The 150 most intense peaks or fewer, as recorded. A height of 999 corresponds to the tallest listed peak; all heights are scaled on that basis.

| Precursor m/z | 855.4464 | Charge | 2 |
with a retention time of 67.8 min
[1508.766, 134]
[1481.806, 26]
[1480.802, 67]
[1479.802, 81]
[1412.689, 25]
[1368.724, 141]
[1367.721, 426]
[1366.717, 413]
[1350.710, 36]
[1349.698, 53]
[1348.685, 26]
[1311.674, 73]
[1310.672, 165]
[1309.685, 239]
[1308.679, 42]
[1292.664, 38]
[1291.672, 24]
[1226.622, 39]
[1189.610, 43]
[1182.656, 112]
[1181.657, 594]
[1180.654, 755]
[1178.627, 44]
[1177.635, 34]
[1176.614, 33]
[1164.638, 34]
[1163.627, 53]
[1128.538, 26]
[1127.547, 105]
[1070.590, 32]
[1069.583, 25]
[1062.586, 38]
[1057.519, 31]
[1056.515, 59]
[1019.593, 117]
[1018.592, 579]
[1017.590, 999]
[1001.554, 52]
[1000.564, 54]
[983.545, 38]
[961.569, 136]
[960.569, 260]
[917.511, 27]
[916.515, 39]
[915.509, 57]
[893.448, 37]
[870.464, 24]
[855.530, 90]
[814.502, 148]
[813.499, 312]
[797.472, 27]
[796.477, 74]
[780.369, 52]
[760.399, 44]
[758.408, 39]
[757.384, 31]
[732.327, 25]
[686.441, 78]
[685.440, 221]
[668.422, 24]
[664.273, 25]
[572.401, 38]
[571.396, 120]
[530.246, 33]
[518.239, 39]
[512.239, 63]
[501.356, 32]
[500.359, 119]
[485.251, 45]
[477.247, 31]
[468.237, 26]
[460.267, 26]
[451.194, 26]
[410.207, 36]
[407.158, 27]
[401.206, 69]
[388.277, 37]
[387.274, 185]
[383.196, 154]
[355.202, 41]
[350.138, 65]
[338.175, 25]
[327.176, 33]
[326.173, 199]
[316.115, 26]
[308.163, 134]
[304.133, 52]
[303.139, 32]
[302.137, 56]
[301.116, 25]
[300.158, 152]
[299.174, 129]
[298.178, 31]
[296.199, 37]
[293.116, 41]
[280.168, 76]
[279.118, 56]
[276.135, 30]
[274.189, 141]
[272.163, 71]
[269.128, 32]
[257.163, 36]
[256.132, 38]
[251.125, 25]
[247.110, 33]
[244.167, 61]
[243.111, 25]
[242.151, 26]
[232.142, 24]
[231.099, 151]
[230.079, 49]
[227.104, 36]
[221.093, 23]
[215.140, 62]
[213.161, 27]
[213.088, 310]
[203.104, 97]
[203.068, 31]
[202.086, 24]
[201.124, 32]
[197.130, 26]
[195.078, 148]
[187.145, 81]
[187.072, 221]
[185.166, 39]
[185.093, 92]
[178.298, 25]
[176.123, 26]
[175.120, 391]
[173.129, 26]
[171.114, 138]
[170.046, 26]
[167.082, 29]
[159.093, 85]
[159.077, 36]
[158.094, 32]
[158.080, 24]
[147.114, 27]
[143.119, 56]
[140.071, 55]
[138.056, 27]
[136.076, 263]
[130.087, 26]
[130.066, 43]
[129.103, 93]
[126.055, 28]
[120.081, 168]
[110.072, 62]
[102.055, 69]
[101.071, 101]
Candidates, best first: {"ETLGEYGFQNALLVR": 0.99}
Modifications: none | Formula: C77H120N20O24 | Mass error: -0.1 ppm | Intensity explained: 72% | Cleavages seen: 13 of 14 | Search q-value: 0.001 | From protein: Albumin (ALB, A0A6J2DJK1) | Organism: Zalophus californianus | Observed mass: 1708.878 Da | Order not shown by the fragments: E1-T2
Annotation: 101.071 (imm. Q); 102.055 (a1); 120.081 (imm. F); 136.076 (imm. Y); 143.119 (int LG-CO); 158.094 (y1-NH3); 159.077 (int GE-CO); 171.114 (int LG); 175.120 (y1); 176.123 (y1 isotope); 185.166 (int LV-CO); 187.072 (int GE); 187.145 (int TL-CO); 197.130 (int TL-H2O); 203.104 (a2); 213.088 (b2-H2O); 213.161 (int LV); 215.140 (int TL); 221.093 (int YG); 231.099 (b2); 243.111 (int QN); 257.163 (y2-NH3); 272.163 (int TLG); 274.189 (y2); 276.135 (int FQ); 293.116 (int EY); 299.174 (int NAL); 300.158 (int LGE); 326.173 (b3-H2O); 327.176 (b3-H2O isotope); 350.138 (int GEY); 383.196 (b4-H2O); 387.274 (y3); 388.277 (y3 isotope); 401.206 (b4); 407.158 (int GEYG); 500.359 (y4); 512.239 (b5-H2O); 530.246 (b5); 571.396 (y5); 572.401 (y5 isotope); 685.440 (y6); 686.441 (y6 isotope); 732.327 (b7-H2O); 796.477 (y7-NH3); 813.499 (y7); 814.502 (y7 isotope); 960.569 (y8); 961.569 (y8 isotope); 1000.564 (y9-NH3); 1017.590 (y9); 1018.592 (y9 isotope); 1019.593 (y9 2nd isotope); 1163.627 (y10-NH3); 1164.638 (y10-NH3 isotope); 1180.654 (y10); 1181.657 (y10 isotope); 1182.656 (y10 2nd isotope); 1292.664 (y11-NH3); 1349.698 (y12-NH3); 1350.710 (y12-NH3 isotope); 1366.717 (y12); 1367.721 (y12 isotope); 1368.724 (y12 2nd isotope); 1479.802 (y13); 1480.802 (y13 isotope); 1481.806 (y13 2nd isotope)

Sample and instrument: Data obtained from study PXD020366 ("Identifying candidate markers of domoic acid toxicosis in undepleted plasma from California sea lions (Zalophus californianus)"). The biological source of the sample is Zalophus californianus. Re-analysis of undepleted plasma from California sea lions with or without chronic domoic acid toxicosis, to find candidate protein markers of the disease. 31 plasma samples (14 with toxicosis, 17 without) were analysed in randomized order by label-free shotgun proteomics, with a pooled sample as technical replicate. Sample conditions: material: plasma, undepleted. The enzyme used for digestion was trypsin. The peptides were measured on Orbitrap Fusion Lumos.